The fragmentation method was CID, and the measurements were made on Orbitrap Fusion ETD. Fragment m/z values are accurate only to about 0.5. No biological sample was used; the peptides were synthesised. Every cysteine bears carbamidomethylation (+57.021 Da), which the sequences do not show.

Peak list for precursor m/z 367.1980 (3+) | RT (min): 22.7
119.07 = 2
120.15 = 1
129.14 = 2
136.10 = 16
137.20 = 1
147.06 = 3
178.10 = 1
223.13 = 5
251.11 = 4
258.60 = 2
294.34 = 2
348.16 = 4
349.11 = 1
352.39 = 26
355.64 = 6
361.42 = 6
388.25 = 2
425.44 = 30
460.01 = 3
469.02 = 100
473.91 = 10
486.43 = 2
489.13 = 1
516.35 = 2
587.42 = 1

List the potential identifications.
YSDFAKLQK, confident

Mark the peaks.
129.14  y1-H2O
136.10  imm(Y)
147.06  y1
223.13  a2
251.11  b2
361.42  precursor-H2O+++
388.25  y3
425.44  y7++
469.02  y8++
516.35  y4
587.42  y5

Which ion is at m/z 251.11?
At m/z 251.11 the ion is b2, which denotes the first 2 residues (YS), charge 1+.

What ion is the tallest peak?
m/z 469.02 is labelled y8++, which refers to the last 8 residues (SDFAKLQK), charge 2+.

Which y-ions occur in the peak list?
y1, y3, y4, y5, y7 and y8.